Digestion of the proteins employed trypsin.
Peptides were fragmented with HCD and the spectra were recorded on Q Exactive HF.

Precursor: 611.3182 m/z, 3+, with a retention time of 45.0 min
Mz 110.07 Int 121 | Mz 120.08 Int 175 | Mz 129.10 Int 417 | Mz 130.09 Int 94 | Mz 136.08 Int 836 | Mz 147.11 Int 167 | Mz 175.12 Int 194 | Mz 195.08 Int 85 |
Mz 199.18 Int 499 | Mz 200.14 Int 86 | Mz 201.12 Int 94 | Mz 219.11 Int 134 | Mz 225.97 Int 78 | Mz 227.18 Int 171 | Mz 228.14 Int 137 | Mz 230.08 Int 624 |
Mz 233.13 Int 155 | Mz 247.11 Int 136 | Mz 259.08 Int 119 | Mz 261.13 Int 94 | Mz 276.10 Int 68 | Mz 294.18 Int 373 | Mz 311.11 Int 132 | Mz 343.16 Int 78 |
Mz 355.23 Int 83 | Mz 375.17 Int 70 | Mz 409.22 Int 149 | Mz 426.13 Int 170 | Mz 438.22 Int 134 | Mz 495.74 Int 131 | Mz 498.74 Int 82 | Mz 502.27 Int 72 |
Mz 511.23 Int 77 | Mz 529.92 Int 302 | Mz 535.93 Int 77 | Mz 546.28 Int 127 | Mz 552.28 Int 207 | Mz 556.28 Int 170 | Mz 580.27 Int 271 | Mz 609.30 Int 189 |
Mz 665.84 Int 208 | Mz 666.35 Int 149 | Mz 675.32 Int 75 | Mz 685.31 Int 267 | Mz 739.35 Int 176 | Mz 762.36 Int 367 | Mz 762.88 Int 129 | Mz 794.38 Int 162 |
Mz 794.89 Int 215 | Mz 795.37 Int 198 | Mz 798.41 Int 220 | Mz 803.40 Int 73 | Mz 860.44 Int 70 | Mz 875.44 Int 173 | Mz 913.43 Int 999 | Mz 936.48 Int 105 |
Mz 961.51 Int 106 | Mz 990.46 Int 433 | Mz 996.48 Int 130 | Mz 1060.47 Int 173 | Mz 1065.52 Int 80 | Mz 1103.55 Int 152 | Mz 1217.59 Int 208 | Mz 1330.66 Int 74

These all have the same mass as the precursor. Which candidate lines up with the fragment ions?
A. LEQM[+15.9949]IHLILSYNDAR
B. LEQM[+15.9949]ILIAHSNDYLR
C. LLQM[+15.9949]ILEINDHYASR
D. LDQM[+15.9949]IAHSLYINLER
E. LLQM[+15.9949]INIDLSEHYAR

Answer: E, LLQM[+15.9949]INIDLSEHYAR. Series b and y, matched ions: 1 for A, 1 for B, 10 for C, 1 for D and 20 for E.

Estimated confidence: 99%
Annotated peaks: 110.07 (imm(H)), 136.08 (imm(Y)), 175.12 (y1), 199.18 (a2), 200.14 (internal-IN-CO), 201.12 (internal-LS), 227.18 (b2), 228.14 (internal-IN), 233.13 (internal-M[+15.9949]I-CO), 261.13 (internal-M[+15.9949]I), 276.10 (internal-QM[+15.9949]), 343.16 (internal-NID), 355.23 (b3), 375.17 (internal-M[+15.9949]IN), 409.22 (y3), 438.22 (y7++), 495.74 (y8++), 502.27 (b4), 535.93 (y13+++), 546.28 (y4), 552.28 (y9++), 609.30 (y10++), 665.84 (y11++), 675.32 (y5), 739.35 (y12++), 762.36 (y6), 794.38 (y13-H2O++), 794.89 (y13-NH3++), 803.40 (y13++), 875.44 (y7), 990.46 (y8), 1103.55 (y9), 1217.59 (y10), 1330.66 (y11)
Probably co-isolated: YM[+15.9949]DIEFDFK/2 at m/z 612.27, with 147.11 (y1), 294.18 (y2), 311.11 (b2), 426.13 (b3), 556.28 (y4), 798.41 (y6), 913.43 (y7), 1060.47 (y8)